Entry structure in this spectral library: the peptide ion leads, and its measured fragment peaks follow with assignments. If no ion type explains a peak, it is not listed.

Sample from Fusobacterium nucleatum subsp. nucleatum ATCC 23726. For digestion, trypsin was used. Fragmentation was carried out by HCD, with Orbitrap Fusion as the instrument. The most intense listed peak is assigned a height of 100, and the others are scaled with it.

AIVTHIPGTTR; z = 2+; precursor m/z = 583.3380
110.0712 17 H immonium
157.1335 26 a2
175.1189 8 y1
185.1284 29 b2
201.1235 6 internal VT
223.1553 8 internal HI-CO
239.1141 12 internal TH
251.1503 6 internal HI
284.1973 5 b3
338.1830 10 internal VTH
352.1982 11 internal THI
391.2201 4 y7^2
451.2664 5 internal IVTH
494.3094 7 a5
504.2942 7 b5-H2O
514.2617 9 y5-NH3
522.3040 8 b5
531.2891 100 y5
635.3884 4 b6
644.3737 28 y6
781.4321 25 y7
882.4802 29 y8
981.5472 12 y9
P(correct): 99%

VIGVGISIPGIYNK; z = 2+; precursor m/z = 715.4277
129.1024 28 y1-H2O
130.0864 8 y1-NH3
136.0758 19 Y immonium
143.1180 9 internal IG-CO
147.1129 16 y1
155.0816 8 internal PG
171.1130 7 internal IG
173.1287 9 internal IS-CO
185.1651 56 a2
201.1237 8 internal IS
213.1600 31 b2
214.1189 5 internal GVG
258.1453 7 internal GIS
261.1564 13 y2
268.1660 20 internal IPG
270.1817 44 b3
327.2031 10 internal IGVG
424.2198 22 y3
431.2293 10 internal PGIY
545.2722 7 internal PGIYN
674.3524 11 y6-NH3
691.3776 100 y6
804.4609 9 y7
891.4922 14 y8
1061.5973 14 y10
1217.6862 7 y12
P(correct): 99%

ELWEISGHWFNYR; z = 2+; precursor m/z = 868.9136
159.0919 100 W immonium
175.1193 22 y1
201.1240 7 internal IS
215.1395 34 a2
243.1345 16 b2
282.1205 7 internal SGH
288.1350 9 internal WE-CO
316.1299 32 internal WE
338.1833 6 y2
411.2037 18 b3-H2O
429.2140 20 b3
435.1998 6 y3-NH3
452.2263 10 y3
468.1994 5 internal SGHW
533.7481 6 y8^2
540.2481 5 b4-H2O
558.2573 15 b4
599.2950 23 y4
739.3400 7 y11-NH3^2
785.3748 33 y5
922.4334 14 y6
979.4541 30 y7
1049.4679 7 y8-NH3
1066.4869 81 y8
1179.5703 36 y9
1308.6138 28 y10
1494.6923 10 y11
P(correct): 99%